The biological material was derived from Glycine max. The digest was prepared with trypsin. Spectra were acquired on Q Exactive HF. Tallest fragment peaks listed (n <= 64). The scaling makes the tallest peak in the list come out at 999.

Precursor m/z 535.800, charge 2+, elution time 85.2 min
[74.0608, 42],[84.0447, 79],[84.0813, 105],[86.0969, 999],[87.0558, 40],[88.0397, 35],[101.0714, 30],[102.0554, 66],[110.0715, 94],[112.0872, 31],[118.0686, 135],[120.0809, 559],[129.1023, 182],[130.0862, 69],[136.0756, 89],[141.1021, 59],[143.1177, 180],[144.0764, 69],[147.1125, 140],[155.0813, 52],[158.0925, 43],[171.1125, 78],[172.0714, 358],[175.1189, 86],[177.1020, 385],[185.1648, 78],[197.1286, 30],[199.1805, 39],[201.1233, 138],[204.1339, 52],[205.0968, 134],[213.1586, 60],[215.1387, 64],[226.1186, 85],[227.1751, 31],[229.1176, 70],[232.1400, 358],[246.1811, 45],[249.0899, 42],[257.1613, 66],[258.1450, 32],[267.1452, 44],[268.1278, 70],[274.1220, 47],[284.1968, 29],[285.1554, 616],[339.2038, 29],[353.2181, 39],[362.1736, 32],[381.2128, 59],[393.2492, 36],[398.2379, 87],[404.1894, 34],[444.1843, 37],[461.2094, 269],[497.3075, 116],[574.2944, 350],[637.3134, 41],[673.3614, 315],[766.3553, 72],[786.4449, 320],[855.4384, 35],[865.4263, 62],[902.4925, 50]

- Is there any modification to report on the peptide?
  None.

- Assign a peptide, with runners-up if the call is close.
  NGLLVLGGDGR (prob. 0.99)

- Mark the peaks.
  86.0969 = imm. L/I; 285.1554 = b3; 172.0714 = b2; 232.1400 = y2; 574.2944 = y6; 786.4449 = y8; 673.3614 = y7; 461.2094 = y5; 143.1177 = int. GL-CO; 497.3075 = b5; 398.2379 = b4; 175.1189 = y1; 171.1125 = int. GL; 185.1648 = int. LV-CO; 268.1278 = b3-NH3; 144.0764 = a2; 257.1613 = a3; 213.1586 = int. LV; 381.2128 = b4-NH3; 267.1452 = b3-H2O; 158.0925 = y1-NH3; 87.0558 = a1; 199.1805 = int. LL-CO; 444.1843 = y5-NH3; 88.0397 = imm. D; 404.1894 = y4; 227.1751 = int. LL; 112.0872 = imm. R-NH3; 284.1968 = int. GLL